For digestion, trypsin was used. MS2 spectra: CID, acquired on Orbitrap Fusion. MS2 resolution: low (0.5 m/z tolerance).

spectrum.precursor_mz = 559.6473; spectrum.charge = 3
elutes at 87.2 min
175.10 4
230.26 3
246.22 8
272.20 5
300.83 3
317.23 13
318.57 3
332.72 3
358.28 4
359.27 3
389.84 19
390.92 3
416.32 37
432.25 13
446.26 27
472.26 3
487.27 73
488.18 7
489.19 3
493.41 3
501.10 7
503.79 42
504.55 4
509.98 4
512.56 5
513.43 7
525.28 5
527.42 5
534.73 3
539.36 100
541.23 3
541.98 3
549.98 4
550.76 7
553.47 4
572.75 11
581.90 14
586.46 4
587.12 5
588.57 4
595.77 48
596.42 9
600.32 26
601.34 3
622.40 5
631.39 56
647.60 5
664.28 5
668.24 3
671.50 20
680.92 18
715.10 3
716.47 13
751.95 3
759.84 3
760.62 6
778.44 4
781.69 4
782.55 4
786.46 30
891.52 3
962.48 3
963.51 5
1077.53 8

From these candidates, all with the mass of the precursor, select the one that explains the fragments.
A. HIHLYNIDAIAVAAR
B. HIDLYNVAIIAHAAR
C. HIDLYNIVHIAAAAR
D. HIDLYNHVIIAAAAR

Candidate A.

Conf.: very strong, 99%
Matched peaks: 175.10 is y1+, 246.22 is y2+, 317.23 is y3+, 416.32 is y4+, 487.27 is y5+, 600.32 is y6+, 671.50 is y7+, 786.46 is y8+, 664.28 is b5+, 778.44 is b6+, 389.84 is b6++, 891.52 is b7+, 446.26 is b7++, 503.79 is b8++, 1077.53 is b9+, 539.36 is b9++, 595.77 is b10++, 631.39 is b11++, 680.92 is b12++, 716.47 is b13++, 751.95 is b14++, 488.18 is y5+ isotope, 601.34 is y6+ isotope